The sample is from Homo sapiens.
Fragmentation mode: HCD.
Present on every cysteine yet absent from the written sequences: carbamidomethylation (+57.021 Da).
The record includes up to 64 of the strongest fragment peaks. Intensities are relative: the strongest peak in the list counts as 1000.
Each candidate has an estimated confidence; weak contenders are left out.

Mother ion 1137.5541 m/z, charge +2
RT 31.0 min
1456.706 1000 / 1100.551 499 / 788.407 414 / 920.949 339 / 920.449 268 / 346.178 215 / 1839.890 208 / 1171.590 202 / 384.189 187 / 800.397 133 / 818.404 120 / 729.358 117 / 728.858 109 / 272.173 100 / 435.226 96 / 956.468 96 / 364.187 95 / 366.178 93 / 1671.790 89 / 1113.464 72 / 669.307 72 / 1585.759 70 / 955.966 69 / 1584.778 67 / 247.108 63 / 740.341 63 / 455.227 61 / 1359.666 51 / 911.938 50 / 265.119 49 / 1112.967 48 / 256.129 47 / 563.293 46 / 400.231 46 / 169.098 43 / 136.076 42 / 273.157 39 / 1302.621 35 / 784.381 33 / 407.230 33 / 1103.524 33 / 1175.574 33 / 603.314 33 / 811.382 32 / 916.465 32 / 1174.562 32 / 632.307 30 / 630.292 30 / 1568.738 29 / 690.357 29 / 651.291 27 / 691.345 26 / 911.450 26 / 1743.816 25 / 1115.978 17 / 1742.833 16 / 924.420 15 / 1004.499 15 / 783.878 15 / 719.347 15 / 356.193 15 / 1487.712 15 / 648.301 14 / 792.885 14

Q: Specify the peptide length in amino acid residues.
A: 22 residues.

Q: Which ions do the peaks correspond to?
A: 272.173 = y2 +PR | 400.231 = y3 +Q | 563.293 = y4 +Y | 691.345 = y6 +GA | 788.407 = y7 +P | 916.465 = y8 +Q | 1100.551 = y10 +PS | 1171.590 = y11 +A | 1302.621 = y12 +M | 1359.666 = y13 +G | 1456.706 = y14 +P | 728.858 = y14++ | 1584.778 = y15 +Q | 792.885 = y15++ | 1671.790 = y16 +S | 1742.833 = y17 +A | 1839.890 = y18 +P | 920.449 = y18++ | 955.966 = y19++ +A | 265.119 = b2 +YT | 364.187 = b3 +V | 435.226 = b4 +A | 603.314 = b6 +PA | 690.357 = b7 +S | 818.404 = b8 +Q | 1103.524 = b11 +PGM | 1174.562 = b12 +A | 783.878 = y15-H2O++ | 784.381 = y15-NH3++ | 911.450 = y18-H2O++ | 911.938 = y18-NH3++ | 247.108 = b2-H2O | 346.178 = b3-H2O | 800.397 = b8-H2O | 407.230 = a4 | 169.098 = int(AP) | 256.129 = int(PAS) | 384.189 = int(PASQ) | 136.076 = imm(Y) | 729.358 = y14++ isotope | 920.949 = y18++ isotope | 956.468 = y19++ isotope | 1175.574 = b12 isotope

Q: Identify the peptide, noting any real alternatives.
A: YTVAPASQPGMAPSQPGAYQPR, very strong

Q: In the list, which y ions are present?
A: y2, y3, y4, y6, y7, y8, y10, y11, y12, y13, y14, y15, y16, y17, y18 and y19.

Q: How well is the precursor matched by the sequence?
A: Calculation gives m/z 1137.5522, hence an error of +1.6 ppm.

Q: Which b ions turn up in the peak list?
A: b2, b3, b4, b6, b7, b8, b11 and b12.